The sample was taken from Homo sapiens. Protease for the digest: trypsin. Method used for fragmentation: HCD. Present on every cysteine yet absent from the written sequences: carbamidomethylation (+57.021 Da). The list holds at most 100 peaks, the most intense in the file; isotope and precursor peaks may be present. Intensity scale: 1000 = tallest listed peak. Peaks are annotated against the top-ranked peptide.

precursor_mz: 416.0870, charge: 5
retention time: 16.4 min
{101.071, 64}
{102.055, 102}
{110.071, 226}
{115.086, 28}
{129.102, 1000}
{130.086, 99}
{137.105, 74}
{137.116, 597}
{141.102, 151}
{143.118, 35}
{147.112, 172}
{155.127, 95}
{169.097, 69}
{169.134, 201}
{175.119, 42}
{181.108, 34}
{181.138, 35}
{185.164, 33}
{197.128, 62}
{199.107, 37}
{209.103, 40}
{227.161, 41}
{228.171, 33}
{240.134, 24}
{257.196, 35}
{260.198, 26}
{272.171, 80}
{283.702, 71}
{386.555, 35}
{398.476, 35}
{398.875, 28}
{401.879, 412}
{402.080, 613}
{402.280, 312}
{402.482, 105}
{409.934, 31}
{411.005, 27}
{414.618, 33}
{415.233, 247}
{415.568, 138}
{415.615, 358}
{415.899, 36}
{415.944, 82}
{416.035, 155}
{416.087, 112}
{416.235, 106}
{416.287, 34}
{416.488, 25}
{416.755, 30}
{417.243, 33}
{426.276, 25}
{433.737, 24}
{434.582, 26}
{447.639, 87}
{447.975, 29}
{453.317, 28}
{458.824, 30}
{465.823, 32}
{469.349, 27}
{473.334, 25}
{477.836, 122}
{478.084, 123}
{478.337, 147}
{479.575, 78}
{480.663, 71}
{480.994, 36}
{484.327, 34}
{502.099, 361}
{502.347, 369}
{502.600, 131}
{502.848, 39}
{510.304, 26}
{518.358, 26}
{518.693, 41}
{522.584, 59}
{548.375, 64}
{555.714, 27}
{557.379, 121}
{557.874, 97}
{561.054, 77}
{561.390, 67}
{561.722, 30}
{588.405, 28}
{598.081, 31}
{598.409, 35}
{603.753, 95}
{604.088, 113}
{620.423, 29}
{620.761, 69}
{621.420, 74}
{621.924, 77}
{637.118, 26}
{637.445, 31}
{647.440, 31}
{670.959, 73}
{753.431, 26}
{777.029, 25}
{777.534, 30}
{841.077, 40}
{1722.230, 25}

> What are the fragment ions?
147.11 → y1 +K
260.20 → y2 +L
557.38 → y10²⁺
621.42 → y11²⁺ +K
670.96 → y12²⁺ +V
447.64 → y12³⁺
480.66 → y13³⁺ +V
777.03 → y14²⁺ +L
518.36 → y14³⁺
841.08 → y15²⁺ +K
561.05 → y15³⁺
603.75 → y16³⁺ +K
401.88 → y18⁵⁺ +PV
169.10 → b2 +AP
129.10 → y1-H2O
130.09 → y1-NH3
473.33 → b9-H2O²⁺
141.10 → a2
416.09 → precursor⁵⁺
101.07 → immonium Q
402.08 → y18⁵⁺+i
402.28 → y18⁵⁺+2i
402.48 → y18⁵⁺+3i
416.29 → precursor⁵⁺+i
416.49 → precursor⁵⁺+2i
447.98 → y12³⁺+i
480.99 → y13³⁺+i
518.69 → y14³⁺+i
561.39 → y15³⁺+i
561.72 → y15³⁺+2i
604.09 → y16³⁺+i
621.92 → y11²⁺+i
777.53 → y14²⁺+i

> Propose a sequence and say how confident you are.
1) APVKKLVVKGGKKKKQVLK [high]